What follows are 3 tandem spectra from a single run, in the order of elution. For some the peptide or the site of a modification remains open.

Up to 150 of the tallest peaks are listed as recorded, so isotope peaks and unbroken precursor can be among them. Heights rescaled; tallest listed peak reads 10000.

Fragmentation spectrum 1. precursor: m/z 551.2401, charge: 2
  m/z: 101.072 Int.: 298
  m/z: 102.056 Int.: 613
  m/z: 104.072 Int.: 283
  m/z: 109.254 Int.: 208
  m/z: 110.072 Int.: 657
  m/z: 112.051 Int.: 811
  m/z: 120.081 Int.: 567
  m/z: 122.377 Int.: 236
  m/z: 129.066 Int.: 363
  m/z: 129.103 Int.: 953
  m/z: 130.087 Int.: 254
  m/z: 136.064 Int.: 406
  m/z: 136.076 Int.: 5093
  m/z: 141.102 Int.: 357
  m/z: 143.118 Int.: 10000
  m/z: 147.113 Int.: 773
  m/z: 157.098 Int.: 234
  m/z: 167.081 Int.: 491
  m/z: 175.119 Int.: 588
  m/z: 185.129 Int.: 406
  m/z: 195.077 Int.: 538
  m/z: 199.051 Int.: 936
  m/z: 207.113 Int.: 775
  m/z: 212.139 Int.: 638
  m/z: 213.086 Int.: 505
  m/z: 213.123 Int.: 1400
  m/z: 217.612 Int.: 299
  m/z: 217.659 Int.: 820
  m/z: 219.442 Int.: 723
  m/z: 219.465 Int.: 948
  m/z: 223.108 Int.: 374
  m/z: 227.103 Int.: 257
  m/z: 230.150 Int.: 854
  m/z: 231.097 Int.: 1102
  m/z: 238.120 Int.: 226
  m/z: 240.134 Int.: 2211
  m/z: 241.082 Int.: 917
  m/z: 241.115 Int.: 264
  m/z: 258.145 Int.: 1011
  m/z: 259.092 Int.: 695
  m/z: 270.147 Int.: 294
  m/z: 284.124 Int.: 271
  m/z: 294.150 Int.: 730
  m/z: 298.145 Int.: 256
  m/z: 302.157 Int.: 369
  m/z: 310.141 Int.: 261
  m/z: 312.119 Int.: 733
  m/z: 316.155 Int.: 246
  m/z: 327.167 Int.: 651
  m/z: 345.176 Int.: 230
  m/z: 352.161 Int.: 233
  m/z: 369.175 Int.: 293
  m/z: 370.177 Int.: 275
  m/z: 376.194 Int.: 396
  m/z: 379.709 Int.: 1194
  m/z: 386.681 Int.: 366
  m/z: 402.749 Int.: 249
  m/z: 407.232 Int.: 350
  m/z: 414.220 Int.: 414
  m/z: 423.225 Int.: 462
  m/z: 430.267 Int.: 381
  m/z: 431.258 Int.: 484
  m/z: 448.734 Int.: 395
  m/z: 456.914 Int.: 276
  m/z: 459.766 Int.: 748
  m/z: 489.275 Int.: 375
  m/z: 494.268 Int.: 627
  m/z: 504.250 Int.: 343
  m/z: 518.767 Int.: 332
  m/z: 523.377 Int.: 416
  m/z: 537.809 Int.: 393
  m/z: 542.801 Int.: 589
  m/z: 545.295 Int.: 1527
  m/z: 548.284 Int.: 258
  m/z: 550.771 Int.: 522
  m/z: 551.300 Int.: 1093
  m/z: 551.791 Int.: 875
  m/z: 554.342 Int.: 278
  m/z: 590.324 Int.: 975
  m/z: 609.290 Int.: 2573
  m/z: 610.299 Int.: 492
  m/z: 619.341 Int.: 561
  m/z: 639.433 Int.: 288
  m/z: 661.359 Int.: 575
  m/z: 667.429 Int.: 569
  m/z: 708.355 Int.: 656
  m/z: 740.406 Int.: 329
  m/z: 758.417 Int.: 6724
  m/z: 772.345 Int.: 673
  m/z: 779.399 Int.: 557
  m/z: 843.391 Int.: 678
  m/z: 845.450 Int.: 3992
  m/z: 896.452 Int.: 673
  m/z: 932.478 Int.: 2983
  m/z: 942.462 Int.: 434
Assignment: EEAYN(deam)SLM(ox)K - confident, 99%
Peak labels:
mz,ion
102.06,a1
129.10,y1-18
130.09,y1-17
136.08,Y immonium
147.11,y1
230.15,y2-64
231.10,a2
241.08,b2-18
259.09,b2
294.15,y2
312.12,b3-18
386.68,y6^2
407.23,y3
430.27,y4-64
494.27,y4
545.30,y5-64
609.29,y5
610.30,y5+i
708.36,y6-64
772.35,y6
843.39,y7

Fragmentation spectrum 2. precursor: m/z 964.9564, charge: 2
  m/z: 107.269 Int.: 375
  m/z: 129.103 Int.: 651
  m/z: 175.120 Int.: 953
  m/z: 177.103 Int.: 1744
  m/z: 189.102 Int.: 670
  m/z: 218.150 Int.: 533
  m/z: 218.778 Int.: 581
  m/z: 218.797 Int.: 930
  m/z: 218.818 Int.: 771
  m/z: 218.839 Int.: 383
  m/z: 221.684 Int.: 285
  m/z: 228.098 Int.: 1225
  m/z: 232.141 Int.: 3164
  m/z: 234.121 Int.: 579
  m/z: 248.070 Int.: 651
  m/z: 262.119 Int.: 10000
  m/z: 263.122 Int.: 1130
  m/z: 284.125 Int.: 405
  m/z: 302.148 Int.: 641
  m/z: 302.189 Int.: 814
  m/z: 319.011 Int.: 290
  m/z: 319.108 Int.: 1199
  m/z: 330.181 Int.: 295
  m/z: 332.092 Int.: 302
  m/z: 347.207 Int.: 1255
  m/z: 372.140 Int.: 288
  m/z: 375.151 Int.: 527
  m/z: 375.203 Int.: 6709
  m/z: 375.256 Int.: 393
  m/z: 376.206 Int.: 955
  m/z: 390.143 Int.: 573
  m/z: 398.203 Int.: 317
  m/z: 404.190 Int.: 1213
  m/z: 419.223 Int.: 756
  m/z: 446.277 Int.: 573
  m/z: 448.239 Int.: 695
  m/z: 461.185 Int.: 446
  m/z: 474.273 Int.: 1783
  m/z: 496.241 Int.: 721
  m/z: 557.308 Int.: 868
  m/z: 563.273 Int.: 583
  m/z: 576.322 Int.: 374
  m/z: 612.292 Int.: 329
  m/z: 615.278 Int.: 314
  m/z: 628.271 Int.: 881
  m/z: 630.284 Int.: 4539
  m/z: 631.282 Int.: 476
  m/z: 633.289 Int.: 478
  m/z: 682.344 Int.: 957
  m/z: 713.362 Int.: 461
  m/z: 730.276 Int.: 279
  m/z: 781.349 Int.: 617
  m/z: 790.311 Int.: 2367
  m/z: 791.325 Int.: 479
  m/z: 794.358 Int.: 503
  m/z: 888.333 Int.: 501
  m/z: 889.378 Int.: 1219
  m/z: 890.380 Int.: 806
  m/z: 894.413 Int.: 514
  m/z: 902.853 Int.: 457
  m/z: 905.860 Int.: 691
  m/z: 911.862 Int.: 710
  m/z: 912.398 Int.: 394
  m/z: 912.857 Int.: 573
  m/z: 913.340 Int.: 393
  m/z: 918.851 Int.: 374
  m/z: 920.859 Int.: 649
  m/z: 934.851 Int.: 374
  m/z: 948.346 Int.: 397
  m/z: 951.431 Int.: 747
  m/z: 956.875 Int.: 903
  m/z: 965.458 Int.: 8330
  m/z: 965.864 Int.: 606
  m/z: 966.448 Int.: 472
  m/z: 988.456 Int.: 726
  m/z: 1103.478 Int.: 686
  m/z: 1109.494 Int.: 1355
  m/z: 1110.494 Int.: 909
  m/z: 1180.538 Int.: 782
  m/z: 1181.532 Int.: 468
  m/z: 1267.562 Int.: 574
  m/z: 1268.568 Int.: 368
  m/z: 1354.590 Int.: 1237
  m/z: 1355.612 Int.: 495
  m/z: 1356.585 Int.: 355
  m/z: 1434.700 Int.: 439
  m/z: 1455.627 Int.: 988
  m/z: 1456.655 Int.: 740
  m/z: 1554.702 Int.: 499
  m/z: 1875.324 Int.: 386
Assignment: (cam)-FGIVTSSAGTGTTEDTEAK - likely, 75%
Peak labels:
mz,ion
129.10,y1-18
177.10,a1
218.15,y2
234.12,a2
262.12,b2
263.12,b2+i
347.21,a3
375.20,b3
376.21,b3+i
446.28,a4
448.24,y4
474.27,b4
557.31,b5-18
563.27,y5
894.41,y8
951.43,y9
1109.49,y11
1110.49,y11+i
1180.54,y12
1181.53,y12+i
1267.56,y13
1268.57,y13+i
1354.59,y14
1455.63,y15
1554.70,y16

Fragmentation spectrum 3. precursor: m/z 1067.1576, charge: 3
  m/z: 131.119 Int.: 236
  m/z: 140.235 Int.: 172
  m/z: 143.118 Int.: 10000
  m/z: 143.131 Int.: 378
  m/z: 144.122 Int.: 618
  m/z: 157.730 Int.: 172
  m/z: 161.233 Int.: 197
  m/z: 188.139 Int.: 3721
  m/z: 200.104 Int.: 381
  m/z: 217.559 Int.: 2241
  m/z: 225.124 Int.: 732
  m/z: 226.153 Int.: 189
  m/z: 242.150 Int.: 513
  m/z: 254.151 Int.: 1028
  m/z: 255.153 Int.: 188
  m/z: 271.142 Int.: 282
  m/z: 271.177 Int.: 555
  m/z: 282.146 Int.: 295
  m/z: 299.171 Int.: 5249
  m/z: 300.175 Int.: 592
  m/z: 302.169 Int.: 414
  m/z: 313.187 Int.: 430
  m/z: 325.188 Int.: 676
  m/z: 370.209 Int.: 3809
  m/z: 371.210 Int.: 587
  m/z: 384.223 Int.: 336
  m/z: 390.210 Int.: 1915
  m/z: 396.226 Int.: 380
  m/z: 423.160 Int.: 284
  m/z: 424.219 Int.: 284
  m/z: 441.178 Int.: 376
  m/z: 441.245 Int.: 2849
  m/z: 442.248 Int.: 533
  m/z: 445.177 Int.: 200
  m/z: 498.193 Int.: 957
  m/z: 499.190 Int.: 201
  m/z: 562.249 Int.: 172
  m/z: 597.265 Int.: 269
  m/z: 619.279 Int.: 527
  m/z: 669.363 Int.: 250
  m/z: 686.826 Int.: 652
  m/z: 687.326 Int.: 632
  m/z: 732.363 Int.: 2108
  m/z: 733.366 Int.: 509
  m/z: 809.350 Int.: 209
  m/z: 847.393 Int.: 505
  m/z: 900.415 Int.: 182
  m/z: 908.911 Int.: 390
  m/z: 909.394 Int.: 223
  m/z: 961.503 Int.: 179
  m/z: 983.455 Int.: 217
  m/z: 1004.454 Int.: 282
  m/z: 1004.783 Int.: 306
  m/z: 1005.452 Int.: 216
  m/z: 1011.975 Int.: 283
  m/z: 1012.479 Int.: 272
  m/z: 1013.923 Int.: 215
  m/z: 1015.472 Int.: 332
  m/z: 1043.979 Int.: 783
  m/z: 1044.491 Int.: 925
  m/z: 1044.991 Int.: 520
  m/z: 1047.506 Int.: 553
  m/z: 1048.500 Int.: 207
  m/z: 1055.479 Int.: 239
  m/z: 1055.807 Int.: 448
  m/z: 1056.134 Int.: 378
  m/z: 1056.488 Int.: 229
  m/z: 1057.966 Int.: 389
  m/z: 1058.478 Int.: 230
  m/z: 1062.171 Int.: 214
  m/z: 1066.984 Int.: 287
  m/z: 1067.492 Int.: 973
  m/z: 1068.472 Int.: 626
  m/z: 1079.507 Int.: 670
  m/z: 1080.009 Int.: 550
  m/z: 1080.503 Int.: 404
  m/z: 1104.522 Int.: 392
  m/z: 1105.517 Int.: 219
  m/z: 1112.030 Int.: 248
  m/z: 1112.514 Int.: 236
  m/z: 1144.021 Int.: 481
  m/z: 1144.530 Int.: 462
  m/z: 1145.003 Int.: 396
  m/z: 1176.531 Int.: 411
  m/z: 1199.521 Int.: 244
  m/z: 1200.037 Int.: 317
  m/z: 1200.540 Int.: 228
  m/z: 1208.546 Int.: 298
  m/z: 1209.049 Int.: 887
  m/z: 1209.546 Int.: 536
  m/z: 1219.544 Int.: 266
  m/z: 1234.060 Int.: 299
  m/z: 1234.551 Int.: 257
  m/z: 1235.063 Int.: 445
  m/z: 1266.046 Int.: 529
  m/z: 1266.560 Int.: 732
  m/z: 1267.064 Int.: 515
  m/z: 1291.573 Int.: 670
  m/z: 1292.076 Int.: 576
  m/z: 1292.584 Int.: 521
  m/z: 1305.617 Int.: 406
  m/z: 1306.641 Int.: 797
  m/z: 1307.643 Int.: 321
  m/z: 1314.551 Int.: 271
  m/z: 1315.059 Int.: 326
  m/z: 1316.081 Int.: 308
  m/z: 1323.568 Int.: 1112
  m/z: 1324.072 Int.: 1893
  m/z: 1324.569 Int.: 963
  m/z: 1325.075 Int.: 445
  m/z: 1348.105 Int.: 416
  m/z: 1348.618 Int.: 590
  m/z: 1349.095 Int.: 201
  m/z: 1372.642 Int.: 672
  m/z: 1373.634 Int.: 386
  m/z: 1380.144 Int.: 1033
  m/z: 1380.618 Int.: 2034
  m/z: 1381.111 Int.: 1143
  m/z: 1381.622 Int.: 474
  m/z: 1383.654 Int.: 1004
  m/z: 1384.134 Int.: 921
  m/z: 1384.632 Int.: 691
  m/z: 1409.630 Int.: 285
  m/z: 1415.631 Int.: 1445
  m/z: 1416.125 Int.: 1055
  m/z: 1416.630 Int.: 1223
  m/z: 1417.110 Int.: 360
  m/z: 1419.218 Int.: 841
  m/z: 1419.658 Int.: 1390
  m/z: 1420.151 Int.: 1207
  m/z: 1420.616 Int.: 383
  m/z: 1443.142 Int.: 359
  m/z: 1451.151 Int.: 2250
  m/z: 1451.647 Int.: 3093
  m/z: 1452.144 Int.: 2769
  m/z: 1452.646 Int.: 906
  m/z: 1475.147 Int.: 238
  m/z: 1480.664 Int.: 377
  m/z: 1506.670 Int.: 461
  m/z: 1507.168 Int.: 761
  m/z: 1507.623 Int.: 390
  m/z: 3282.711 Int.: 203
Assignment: (cam)-LQAALDDEEAGGRPAM(ox)EPGNGSLDLGGDSAGR - likely, 70%
Peak labels:
mz,ion
143.12,a1
144.12,a1+i
200.10,int. QA
271.14,int. QAA
271.18,a2
282.15,b2-17
299.17,b2
300.18,b2+i
370.21,b3
371.21,b3+i
384.22,int. QAAL
390.21,y4
424.22,b4-17
441.25,b4
442.25,b4+i
445.18,int. PAM(ox)E
619.28,y7
669.36,b6
686.83,y15^2
687.33,y15^2+i
732.36,y8
733.37,y8+i
847.39,y9
908.91,y19^2
1015.47,y21^2
1043.98,y22^2
1047.51,y11
1048.50,y11+i
1079.51,y23^2
1080.01,y23^2+i
1080.50,y23^2+2i
1104.52,y12
1105.52,y12+i
1112.03,y24-64^2
1144.02,y24^2
1144.53,y24^2+i
1208.55,y25^2
1234.06,y26-64^2
1234.55,y26-64^2+i
1235.06,y26-64^2+2i
1266.05,y26^2
1291.57,y27-64^2
1292.08,y27-64^2+i
1292.58,y27-64^2+2i
1323.57,y27^2
1324.07,y27^2+i
1324.57,y27^2+2i
1325.08,y27^2+3i
1348.11,b27^2
1348.62,b27^2+i
1372.64,y15
1373.63,y15+i
1383.65,b13
1415.63,y29^2
1416.13,y29^2+i
1416.63,y29^2+2i
1451.15,y30^2
1451.65,y30^2+i
1452.14,y30^2+2i
1452.65,y30^2+3i
1506.67,y31-17^2
1507.17,y31-17^2+i

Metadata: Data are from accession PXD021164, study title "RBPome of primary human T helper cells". Biological source: Homo sapiens. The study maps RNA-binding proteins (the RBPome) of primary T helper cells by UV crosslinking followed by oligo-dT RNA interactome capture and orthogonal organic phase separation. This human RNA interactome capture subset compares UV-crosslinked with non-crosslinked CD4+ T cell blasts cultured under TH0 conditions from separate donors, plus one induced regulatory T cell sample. Experimental condition: material: induced regulatory CD4+ T cells; treatment: UV crosslinking; extract: oligo-dT RNA interactome capture eluate, RNase treated. The sample was digested using trypsin. The peptide ions were fragmented by HCD; the mass spectrometer was Q Exactive HF.